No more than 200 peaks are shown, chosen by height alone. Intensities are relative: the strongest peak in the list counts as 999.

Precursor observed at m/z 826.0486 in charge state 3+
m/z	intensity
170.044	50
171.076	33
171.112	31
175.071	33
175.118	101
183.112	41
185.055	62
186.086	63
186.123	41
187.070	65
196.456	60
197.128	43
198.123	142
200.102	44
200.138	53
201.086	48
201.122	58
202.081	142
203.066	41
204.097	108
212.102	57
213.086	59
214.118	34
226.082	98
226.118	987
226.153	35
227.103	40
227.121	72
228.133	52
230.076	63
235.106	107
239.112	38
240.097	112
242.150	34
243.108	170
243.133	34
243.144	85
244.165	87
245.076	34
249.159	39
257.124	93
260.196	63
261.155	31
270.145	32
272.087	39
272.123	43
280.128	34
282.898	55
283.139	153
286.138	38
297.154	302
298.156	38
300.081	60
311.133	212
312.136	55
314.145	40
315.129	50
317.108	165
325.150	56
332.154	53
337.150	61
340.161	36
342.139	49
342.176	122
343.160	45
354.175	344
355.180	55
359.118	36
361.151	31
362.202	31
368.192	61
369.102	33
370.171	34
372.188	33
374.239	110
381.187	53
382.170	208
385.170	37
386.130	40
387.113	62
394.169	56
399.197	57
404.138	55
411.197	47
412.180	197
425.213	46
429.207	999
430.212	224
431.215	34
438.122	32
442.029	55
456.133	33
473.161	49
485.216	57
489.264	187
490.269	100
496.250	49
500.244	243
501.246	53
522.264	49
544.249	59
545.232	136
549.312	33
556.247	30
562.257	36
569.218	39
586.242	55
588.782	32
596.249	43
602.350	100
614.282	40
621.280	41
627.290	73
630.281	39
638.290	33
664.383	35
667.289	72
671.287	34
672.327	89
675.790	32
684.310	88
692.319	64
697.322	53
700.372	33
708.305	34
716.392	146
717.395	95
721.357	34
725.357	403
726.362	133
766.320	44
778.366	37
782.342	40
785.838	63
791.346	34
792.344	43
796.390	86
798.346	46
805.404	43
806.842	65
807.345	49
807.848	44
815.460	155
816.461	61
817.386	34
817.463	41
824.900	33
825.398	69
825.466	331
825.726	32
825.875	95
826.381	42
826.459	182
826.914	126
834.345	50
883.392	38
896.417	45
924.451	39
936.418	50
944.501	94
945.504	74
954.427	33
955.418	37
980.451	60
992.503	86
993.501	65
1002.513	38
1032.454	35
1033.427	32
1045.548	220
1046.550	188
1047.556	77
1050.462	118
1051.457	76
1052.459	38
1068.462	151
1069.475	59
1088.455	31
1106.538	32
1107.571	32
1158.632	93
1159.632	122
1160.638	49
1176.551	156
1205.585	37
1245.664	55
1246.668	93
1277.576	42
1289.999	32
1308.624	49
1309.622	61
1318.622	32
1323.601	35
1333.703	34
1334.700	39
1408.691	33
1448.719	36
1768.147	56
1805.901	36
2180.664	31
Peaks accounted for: y2 +GQ at 204.097, y3 +Q at 332.154, y4 +P at 429.207, y5 +A at 500.244, y7 +PQ at 725.357, y8 +A at 796.390, y10 +GA at 924.451, b2 +QQ at 257.124, b4 +AA at 399.197, b5 +Y at 562.257, b7 +YG at 782.342, b8 +T at 883.392, b9 +A at 954.427, b10 +N at 1068.462, y2-H2O at 186.086, y2-NH3 at 187.070, y3-H2O at 314.145, y3-NH3 at 315.129, y4-H2O at 411.197, y4-NH3 at 412.180, b2-H2O at 239.112, b2-NH3 at 240.097, b3-NH3 at 311.133, b4-H2O at 381.187, b4-NH3 at 382.170, b5-H2O at 544.249, b5-NH3 at 545.232, b9-H2O at 936.418, b10-H2O at 1050.462, internal GAA at 200.102, internal ANP at 283.139, internal APQ at 297.154, internal NPQ at 340.161, internal PQQ at 354.175, internal AAPQ at 368.192, internal QAPQ at 425.213, internal PQQM at 485.216, internal PQAPQ at 522.264, internal APQ iso1 at 298.156, b3-NH3 iso1 at 312.136, internal PQQ iso1 at 355.180, y4 iso1 at 430.212, y4 iso2 at 431.215, y5 iso1 at 501.246, y7 iso1 at 726.362, b10-H2O iso1 at 1051.457, b10-H2O iso2 at 1052.459
Plausible peptides:
* QQAAYYGTANPQQMGAAPQAPQGQ (good)
Molecular formula: C105H158N32O36S; Mass error: +0.1 ppm; Explained intensity: 35%; Cleavages seen: 14 of 23; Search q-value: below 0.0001; From protein: Far upstream element (FUSE) binding protein 1 (FUBP1, A0A671VBB2); Location: 673-696; Species: Sparus aurata; Precursor neutral mass: 2475.124 Da; Order not shown by the fragments: Y6-G7, P11-M14, G15-A16, P18-Q19, G23-Q24

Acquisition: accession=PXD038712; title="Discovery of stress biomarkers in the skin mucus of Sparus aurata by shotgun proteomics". Sample from Sparus aurata. Conditions of this sample: material: skin mucus; treatment: hypoxia. Protein cleavage by trypsin. The instrument used was Q Exactive.